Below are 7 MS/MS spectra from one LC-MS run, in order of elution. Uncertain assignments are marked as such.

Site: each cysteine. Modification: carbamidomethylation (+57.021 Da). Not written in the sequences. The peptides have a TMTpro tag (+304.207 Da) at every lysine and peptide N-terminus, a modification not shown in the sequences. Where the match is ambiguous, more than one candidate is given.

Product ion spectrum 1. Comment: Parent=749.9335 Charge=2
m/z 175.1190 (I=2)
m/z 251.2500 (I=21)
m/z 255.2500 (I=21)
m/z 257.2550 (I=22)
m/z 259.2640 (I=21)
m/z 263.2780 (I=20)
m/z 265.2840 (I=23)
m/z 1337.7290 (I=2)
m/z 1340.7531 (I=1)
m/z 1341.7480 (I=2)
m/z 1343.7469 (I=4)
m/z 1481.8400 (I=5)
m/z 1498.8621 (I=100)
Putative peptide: KVAECQR [60%]
Labelled peaks:
m/z 175.1190 (I=2) y1
m/z 251.2500 (I=21) n/a
m/z 255.2500 (I=21) n/a
m/z 257.2550 (I=22) n/a
m/z 259.2640 (I=21) n/a
m/z 263.2780 (I=20) n/a
m/z 265.2840 (I=23) n/a
m/z 1337.7290 (I=2) n/a
m/z 1340.7531 (I=1) n/a
m/z 1341.7480 (I=2) n/a
m/z 1343.7469 (I=4) n/a
m/z 1481.8400 (I=5) n/a
m/z 1498.8621 (I=100) parent

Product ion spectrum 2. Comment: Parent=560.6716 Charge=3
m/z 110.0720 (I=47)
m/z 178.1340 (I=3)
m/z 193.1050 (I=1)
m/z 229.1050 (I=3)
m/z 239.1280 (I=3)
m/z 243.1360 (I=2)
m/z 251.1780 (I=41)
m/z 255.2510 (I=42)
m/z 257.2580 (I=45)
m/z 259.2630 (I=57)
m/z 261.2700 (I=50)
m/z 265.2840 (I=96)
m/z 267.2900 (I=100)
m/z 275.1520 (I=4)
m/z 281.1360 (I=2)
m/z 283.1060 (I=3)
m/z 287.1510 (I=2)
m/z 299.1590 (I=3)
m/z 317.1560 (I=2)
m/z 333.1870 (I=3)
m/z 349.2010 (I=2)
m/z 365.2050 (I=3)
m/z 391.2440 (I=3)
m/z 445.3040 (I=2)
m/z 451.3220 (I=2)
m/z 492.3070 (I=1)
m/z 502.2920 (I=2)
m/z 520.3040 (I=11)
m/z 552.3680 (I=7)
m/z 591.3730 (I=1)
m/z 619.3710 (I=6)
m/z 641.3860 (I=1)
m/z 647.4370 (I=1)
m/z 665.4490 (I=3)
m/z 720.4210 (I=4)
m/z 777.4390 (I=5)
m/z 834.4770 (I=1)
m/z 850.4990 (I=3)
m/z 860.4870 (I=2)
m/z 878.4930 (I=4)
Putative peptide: SQVTGTHLTK [99%]
PTMs: only the fixed ones | Mass error: +4.0 ppm | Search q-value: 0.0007 | Residues whose order the peaks leave open: S1-Q2
Labelled peaks:
m/z 110.0720 (I=47) imm H
m/z 178.1340 (I=3) n/a
m/z 193.1050 (I=1) n/a
m/z 229.1050 (I=3) n/a
m/z 239.1280 (I=3) n/a
m/z 243.1360 (I=2) n/a
m/z 251.1780 (I=41) n/a
m/z 255.2510 (I=42) n/a
m/z 257.2580 (I=45) n/a
m/z 259.2630 (I=57) n/a
m/z 261.2700 (I=50) n/a
m/z 265.2840 (I=96) n/a
m/z 267.2900 (I=100) n/a
m/z 275.1520 (I=4) n/a
m/z 281.1360 (I=2) n/a
m/z 283.1060 (I=3) n/a
m/z 287.1510 (I=2) n/a
m/z 299.1590 (I=3) n/a
m/z 317.1560 (I=2) n/a
m/z 333.1870 (I=3) n/a
m/z 349.2010 (I=2) n/a
m/z 365.2050 (I=3) n/a
m/z 391.2440 (I=3) n/a
m/z 445.3040 (I=2) n/a
m/z 451.3220 (I=2) y1
m/z 492.3070 (I=1) a2
m/z 502.2920 (I=2) b2-H2O
m/z 520.3040 (I=11) b2
m/z 552.3680 (I=7) y2
m/z 591.3730 (I=1) a3
m/z 619.3710 (I=6) b3
m/z 641.3860 (I=1) n/a
m/z 647.4370 (I=1) y3-H2O
m/z 665.4490 (I=3) y3
m/z 720.4210 (I=4) b4
m/z 777.4390 (I=5) b5
m/z 834.4770 (I=1) n/a
m/z 850.4990 (I=3) a6
m/z 860.4870 (I=2) b6-H2O
m/z 878.4930 (I=4) b6

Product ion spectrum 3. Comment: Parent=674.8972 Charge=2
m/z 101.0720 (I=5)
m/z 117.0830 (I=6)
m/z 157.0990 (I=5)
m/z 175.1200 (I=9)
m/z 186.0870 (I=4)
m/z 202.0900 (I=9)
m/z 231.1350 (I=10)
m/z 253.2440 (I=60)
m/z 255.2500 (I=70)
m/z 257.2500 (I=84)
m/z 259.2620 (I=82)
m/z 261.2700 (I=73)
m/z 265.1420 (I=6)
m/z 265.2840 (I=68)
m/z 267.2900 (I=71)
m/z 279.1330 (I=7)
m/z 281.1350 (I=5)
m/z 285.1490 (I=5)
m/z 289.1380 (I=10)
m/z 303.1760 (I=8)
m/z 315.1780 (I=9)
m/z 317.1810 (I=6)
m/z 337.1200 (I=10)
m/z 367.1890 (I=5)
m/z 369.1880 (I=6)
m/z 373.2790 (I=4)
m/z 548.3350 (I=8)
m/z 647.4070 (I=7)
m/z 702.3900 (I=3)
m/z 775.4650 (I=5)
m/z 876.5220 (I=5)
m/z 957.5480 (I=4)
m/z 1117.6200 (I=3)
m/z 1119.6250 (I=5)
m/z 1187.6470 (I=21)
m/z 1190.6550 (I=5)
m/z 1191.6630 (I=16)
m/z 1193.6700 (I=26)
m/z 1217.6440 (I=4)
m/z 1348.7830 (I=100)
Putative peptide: SGVVQTIGQR [90%]
PTMs: only the fixed ones | Mass error: +0.3 ppm | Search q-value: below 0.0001 | Residues whose order the peaks leave open: G2-V3, I7-G8
Labelled peaks:
m/z 101.0720 (I=5) imm Q
m/z 117.0830 (I=6) n/a
m/z 157.0990 (I=5) n/a
m/z 175.1200 (I=9) y1
m/z 186.0870 (I=4) n/a
m/z 202.0900 (I=9) n/a
m/z 231.1350 (I=10) n/a
m/z 253.2440 (I=60) n/a
m/z 255.2500 (I=70) n/a
m/z 257.2500 (I=84) n/a
m/z 259.2620 (I=82) n/a
m/z 261.2700 (I=73) n/a
m/z 265.1420 (I=6) n/a
m/z 265.2840 (I=68) n/a
m/z 267.2900 (I=71) n/a
m/z 279.1330 (I=7) n/a
m/z 281.1350 (I=5) n/a
m/z 285.1490 (I=5) n/a
m/z 289.1380 (I=10) n/a
m/z 303.1760 (I=8) y2
m/z 315.1780 (I=9) n/a
m/z 317.1810 (I=6) n/a
m/z 337.1200 (I=10) n/a
m/z 367.1890 (I=5) n/a
m/z 369.1880 (I=6) n/a
m/z 373.2790 (I=4) n/a
m/z 548.3350 (I=8) b3
m/z 647.4070 (I=7) b4
m/z 702.3900 (I=3) y6
m/z 775.4650 (I=5) b5
m/z 876.5220 (I=5) b6
m/z 957.5480 (I=4) y9
m/z 1117.6200 (I=3) n/a
m/z 1119.6250 (I=5) n/a
m/z 1187.6470 (I=21) n/a
m/z 1190.6550 (I=5) n/a
m/z 1191.6630 (I=16) n/a
m/z 1193.6700 (I=26) n/a
m/z 1217.6440 (I=4) n/a
m/z 1348.7830 (I=100) parent

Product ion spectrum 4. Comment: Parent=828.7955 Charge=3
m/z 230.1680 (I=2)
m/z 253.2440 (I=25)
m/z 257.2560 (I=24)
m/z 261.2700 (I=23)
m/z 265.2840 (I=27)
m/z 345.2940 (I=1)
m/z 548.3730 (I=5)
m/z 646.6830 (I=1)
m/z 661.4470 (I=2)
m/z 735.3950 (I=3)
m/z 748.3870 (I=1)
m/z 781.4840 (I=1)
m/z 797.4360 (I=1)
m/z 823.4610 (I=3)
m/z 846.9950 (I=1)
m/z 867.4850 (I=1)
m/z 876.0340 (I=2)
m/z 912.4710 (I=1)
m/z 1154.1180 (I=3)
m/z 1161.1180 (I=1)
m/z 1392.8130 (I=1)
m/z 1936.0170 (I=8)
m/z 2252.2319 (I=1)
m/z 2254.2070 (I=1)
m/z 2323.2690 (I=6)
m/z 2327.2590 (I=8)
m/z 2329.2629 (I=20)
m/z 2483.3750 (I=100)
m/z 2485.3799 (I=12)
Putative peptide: NSQTPQKDDSNLPK [90%]
PTMs: only the fixed ones | Mass error: -6.2 ppm | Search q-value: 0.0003 | Residues whose order the peaks leave open: N1-T4, P5-K7, D8-N11, P13-K14
Labelled peaks:
m/z 230.1680 (I=2) n/a
m/z 253.2440 (I=25) n/a
m/z 257.2560 (I=24) n/a
m/z 261.2700 (I=23) n/a
m/z 265.2840 (I=27) n/a
m/z 345.2940 (I=1) n/a
m/z 548.3730 (I=5) y2
m/z 646.6830 (I=1) n/a
m/z 661.4470 (I=2) n/a
m/z 735.3950 (I=3) b4
m/z 748.3870 (I=1) n/a
m/z 781.4840 (I=1) n/a
m/z 797.4360 (I=1) n/a
m/z 823.4610 (I=3) n/a
m/z 846.9950 (I=1) n/a
m/z 867.4850 (I=1) n/a
m/z 876.0340 (I=2) n/a
m/z 912.4710 (I=1) b11++
m/z 1154.1180 (I=3) n/a
m/z 1161.1180 (I=1) n/a
m/z 1392.8130 (I=1) b7
m/z 1936.0170 (I=8) n/a
m/z 2252.2319 (I=1) n/a
m/z 2254.2070 (I=1) n/a
m/z 2323.2690 (I=6) n/a
m/z 2327.2590 (I=8) n/a
m/z 2329.2629 (I=20) n/a
m/z 2483.3750 (I=100) n/a
m/z 2485.3799 (I=12) n/a

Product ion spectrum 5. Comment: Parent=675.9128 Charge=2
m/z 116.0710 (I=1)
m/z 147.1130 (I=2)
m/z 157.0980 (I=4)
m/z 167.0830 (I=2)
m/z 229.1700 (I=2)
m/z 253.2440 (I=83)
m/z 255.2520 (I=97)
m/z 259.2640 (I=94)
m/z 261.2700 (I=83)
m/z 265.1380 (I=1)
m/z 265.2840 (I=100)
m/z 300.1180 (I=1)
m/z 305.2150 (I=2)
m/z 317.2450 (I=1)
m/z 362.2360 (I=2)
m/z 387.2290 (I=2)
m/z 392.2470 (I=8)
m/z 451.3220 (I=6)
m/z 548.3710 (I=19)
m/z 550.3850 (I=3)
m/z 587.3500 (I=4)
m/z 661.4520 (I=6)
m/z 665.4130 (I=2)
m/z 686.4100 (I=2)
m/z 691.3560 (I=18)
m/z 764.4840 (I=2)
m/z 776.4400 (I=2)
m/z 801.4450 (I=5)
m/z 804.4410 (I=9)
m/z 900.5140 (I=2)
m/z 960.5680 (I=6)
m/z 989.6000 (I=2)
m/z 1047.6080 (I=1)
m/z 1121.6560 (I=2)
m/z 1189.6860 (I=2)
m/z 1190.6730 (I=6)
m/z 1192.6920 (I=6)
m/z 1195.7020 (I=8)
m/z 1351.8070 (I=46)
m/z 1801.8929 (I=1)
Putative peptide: GPQVDVK [90%]
PTMs: only the fixed ones | Mass error: -4.0 ppm | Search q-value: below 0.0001 | Residues whose order the peaks leave open: P2-Q3
Labelled peaks:
m/z 116.0710 (I=1) n/a
m/z 147.1130 (I=2) n/a
m/z 157.0980 (I=4) n/a
m/z 167.0830 (I=2) n/a
m/z 229.1700 (I=2) n/a
m/z 253.2440 (I=83) n/a
m/z 255.2520 (I=97) n/a
m/z 259.2640 (I=94) n/a
m/z 261.2700 (I=83) n/a
m/z 265.1380 (I=1) n/a
m/z 265.2840 (I=100) n/a
m/z 300.1180 (I=1) n/a
m/z 305.2150 (I=2) intact tag
m/z 317.2450 (I=1) n/a
m/z 362.2360 (I=2) b1
m/z 387.2290 (I=2) n/a
m/z 392.2470 (I=8) n/a
m/z 451.3220 (I=6) y1
m/z 548.3710 (I=19) n/a
m/z 550.3850 (I=3) y2
m/z 587.3500 (I=4) b3
m/z 661.4520 (I=6) n/a
m/z 665.4130 (I=2) y3
m/z 686.4100 (I=2) b4
m/z 691.3560 (I=18) n/a
m/z 764.4840 (I=2) y4
m/z 776.4400 (I=2) n/a
m/z 801.4450 (I=5) b5
m/z 804.4410 (I=9) n/a
m/z 900.5140 (I=2) b6
m/z 960.5680 (I=6) n/a
m/z 989.6000 (I=2) y6
m/z 1047.6080 (I=1) n/a
m/z 1121.6560 (I=2) n/a
m/z 1189.6860 (I=2) n/a
m/z 1190.6730 (I=6) n/a
m/z 1192.6920 (I=6) n/a
m/z 1195.7020 (I=8) n/a
m/z 1351.8070 (I=46) n/a
m/z 1801.8929 (I=1) n/a

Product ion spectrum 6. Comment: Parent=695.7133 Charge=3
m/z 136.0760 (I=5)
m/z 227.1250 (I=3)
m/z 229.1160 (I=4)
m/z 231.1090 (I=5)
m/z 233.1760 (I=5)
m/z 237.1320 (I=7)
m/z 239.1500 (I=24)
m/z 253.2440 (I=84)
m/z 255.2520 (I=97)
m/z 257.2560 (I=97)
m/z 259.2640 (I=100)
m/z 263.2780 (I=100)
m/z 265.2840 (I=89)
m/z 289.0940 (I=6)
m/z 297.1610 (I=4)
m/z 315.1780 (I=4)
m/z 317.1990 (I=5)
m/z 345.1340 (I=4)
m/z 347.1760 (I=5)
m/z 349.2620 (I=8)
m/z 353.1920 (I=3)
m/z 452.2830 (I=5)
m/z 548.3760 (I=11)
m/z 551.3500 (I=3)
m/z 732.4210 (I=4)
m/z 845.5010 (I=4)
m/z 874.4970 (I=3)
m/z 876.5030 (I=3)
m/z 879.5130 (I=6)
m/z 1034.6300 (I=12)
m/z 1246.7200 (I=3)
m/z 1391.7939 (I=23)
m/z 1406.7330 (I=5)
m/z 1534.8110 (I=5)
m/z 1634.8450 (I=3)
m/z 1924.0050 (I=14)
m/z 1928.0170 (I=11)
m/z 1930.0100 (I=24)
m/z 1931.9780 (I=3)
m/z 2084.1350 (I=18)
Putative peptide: FVQCPDGELQKR [90%]
PTMs: only the fixed ones | Mass error: -7.3 ppm | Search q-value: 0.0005 | Residues whose order the peaks leave open: P5-D6, G7-R12
Labelled peaks:
m/z 136.0760 (I=5) n/a
m/z 227.1250 (I=3) n/a
m/z 229.1160 (I=4) n/a
m/z 231.1090 (I=5) n/a
m/z 233.1760 (I=5) n/a
m/z 237.1320 (I=7) n/a
m/z 239.1500 (I=24) n/a
m/z 253.2440 (I=84) n/a
m/z 255.2520 (I=97) n/a
m/z 257.2560 (I=97) n/a
m/z 259.2640 (I=100) n/a
m/z 263.2780 (I=100) n/a
m/z 265.2840 (I=89) n/a
m/z 289.0940 (I=6) n/a
m/z 297.1610 (I=4) n/a
m/z 315.1780 (I=4) n/a
m/z 317.1990 (I=5) n/a
m/z 345.1340 (I=4) n/a
m/z 347.1760 (I=5) n/a
m/z 349.2620 (I=8) n/a
m/z 353.1920 (I=3) n/a
m/z 452.2830 (I=5) b1
m/z 548.3760 (I=11) n/a
m/z 551.3500 (I=3) b2
m/z 732.4210 (I=4) n/a
m/z 845.5010 (I=4) n/a
m/z 874.4970 (I=3) n/a
m/z 876.5030 (I=3) n/a
m/z 879.5130 (I=6) n/a
m/z 1034.6300 (I=12) y6
m/z 1246.7200 (I=3) y8
m/z 1391.7939 (I=23) n/a
m/z 1406.7330 (I=5) y9
m/z 1534.8110 (I=5) y10
m/z 1634.8450 (I=3) n/a
m/z 1924.0050 (I=14) n/a
m/z 1928.0170 (I=11) n/a
m/z 1930.0100 (I=24) n/a
m/z 1931.9780 (I=3) n/a
m/z 2084.1350 (I=18) n/a

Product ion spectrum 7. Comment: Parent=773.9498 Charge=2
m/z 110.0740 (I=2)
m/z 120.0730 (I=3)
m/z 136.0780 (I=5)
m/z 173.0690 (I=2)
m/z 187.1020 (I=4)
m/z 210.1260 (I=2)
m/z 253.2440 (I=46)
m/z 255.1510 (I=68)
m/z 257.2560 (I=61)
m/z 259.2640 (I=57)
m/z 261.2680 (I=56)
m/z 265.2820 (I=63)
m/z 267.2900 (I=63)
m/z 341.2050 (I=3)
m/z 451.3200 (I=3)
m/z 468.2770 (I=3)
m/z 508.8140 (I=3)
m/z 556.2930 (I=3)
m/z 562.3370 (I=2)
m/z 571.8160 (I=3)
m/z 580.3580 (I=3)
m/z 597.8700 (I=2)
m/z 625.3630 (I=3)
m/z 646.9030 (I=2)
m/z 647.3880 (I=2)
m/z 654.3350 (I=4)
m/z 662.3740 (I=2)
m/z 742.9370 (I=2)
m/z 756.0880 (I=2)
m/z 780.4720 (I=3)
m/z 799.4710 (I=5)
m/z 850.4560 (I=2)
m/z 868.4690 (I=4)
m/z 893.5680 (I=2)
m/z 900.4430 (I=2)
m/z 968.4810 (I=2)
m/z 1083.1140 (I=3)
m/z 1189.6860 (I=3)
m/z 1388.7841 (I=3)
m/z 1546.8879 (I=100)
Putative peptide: YADLTVEK [90%]
PTMs: only the fixed ones | Mass error: -3.2 ppm | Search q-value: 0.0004 | Residues whose order the peaks leave open: A2-D3
Labelled peaks:
m/z 110.0740 (I=2) n/a
m/z 120.0730 (I=3) n/a
m/z 136.0780 (I=5) imm Y
m/z 173.0690 (I=2) n/a
m/z 187.1020 (I=4) n/a
m/z 210.1260 (I=2) n/a
m/z 253.2440 (I=46) n/a
m/z 255.1510 (I=68) n/a
m/z 257.2560 (I=61) n/a
m/z 259.2640 (I=57) n/a
m/z 261.2680 (I=56) n/a
m/z 265.2820 (I=63) n/a
m/z 267.2900 (I=63) n/a
m/z 341.2050 (I=3) n/a
m/z 451.3200 (I=3) y1
m/z 468.2770 (I=3) b1
m/z 508.8140 (I=3) n/a
m/z 556.2930 (I=3) n/a
m/z 562.3370 (I=2) n/a
m/z 571.8160 (I=3) n/a
m/z 580.3580 (I=3) y2
m/z 597.8700 (I=2) n/a
m/z 625.3630 (I=3) n/a
m/z 646.9030 (I=2) n/a
m/z 647.3880 (I=2) n/a
m/z 654.3350 (I=4) b3
m/z 662.3740 (I=2) n/a
m/z 742.9370 (I=2) n/a
m/z 756.0880 (I=2) n/a
m/z 780.4720 (I=3) y4
m/z 799.4710 (I=5) n/a
m/z 850.4560 (I=2) b5-H2O
m/z 868.4690 (I=4) b5
m/z 893.5680 (I=2) y5
m/z 900.4430 (I=2) n/a
m/z 968.4810 (I=2) n/a
m/z 1083.1140 (I=3) n/a
m/z 1189.6860 (I=3) n/a
m/z 1388.7841 (I=3) n/a
m/z 1546.8879 (I=100) parent

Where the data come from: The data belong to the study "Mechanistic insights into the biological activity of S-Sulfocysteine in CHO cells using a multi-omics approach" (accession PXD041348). The specimen is from Cricetulus griseus. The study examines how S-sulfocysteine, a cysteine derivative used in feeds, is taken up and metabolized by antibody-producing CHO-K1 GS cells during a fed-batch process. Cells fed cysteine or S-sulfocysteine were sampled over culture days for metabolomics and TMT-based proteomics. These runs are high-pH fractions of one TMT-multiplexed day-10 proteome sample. Sample conditions: run type: fraction series; strain: CHO-K1 GS; material: cells; extract: tryptic peptides, high pH reversed-phase fraction; fraction: fraction 3. The proteins were cleaved with trypsin. Instrument: timsTOF Pro.